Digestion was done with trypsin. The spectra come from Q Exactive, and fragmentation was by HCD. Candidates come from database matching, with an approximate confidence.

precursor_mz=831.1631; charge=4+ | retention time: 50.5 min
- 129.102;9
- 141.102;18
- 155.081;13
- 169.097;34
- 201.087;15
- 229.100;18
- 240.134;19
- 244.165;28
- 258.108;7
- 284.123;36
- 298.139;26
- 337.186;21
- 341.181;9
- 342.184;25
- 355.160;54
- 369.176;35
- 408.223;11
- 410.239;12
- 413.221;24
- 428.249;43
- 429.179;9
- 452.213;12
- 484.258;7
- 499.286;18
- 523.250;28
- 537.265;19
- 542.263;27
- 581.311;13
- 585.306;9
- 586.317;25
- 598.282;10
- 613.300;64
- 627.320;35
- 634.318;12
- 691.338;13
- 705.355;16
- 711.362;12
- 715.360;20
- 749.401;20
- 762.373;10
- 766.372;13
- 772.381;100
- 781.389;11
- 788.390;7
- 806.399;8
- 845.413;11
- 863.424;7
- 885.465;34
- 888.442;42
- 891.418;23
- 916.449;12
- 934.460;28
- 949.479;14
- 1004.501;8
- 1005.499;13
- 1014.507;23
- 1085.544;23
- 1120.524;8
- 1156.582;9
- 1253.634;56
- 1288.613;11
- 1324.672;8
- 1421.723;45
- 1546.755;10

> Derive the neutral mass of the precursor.
Neutral mass = 4 × (m/z − 1.00728) = 3320.623 Da.

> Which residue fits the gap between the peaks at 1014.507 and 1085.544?
The peaks are 71.037 apart, matching alanine (A) with residue mass 71.037.

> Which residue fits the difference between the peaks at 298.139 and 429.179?
That is a gap of 131.040, so it matches methionine (M) (residue mass 131.040).

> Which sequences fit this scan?
AEPMLAPAPAPAEATGAPGEAPAPAAELGESAPSPK 0.99

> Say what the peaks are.
244.165 -> y2 | 428.249 -> y4 | 499.286 -> y5 | 586.317 -> y6 | 715.360 -> y7 | 772.381 -> y8 | 885.465 -> y9 | 1014.507 -> y10 | 1085.544 -> y11 | 1156.582 -> y12 | 1253.634 -> y13 | 627.320 -> y13++ | 1324.672 -> y14 | 1421.723 -> y15 | 711.362 -> y15++ | 888.442 -> y19++ | 201.087 -> b2 | 298.139 -> b3 | 429.179 -> b4 | 542.263 -> b5 | 613.300 -> b6 | 781.389 -> b8 | 949.479 -> b10 | 1546.755 -> b17 | 129.102 -> y1-H2O | 410.239 -> y4-H2O | 585.306 -> a6 | 141.102 -> internal AP-CO | 155.081 -> internal PG | 169.097 -> internal AP | 229.100 -> internal PM | 240.134 -> internal APA | 258.108 -> internal GEA | 284.123 -> internal PGE | 337.186 -> internal APAP | 342.184 -> internal PML | 355.160 -> internal APGE | 369.176 -> internal APAE | 408.223 -> internal PAPAA | 413.221 -> internal PMLA | 452.213 -> internal PGEAP | 523.250 -> internal PGEAPA | 537.265 -> internal PAPAEA | 581.311 -> internal PMLAPA

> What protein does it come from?
Myosin-binding protein C, cardiac-type (MYBPC3, Q14896), residues 100 to 135.

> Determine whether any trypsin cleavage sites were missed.
No missed cleavages.

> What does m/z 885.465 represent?
Peak m/z 885.465 -> y9: the last 9 residues (LGESAPSPK), charge 1+.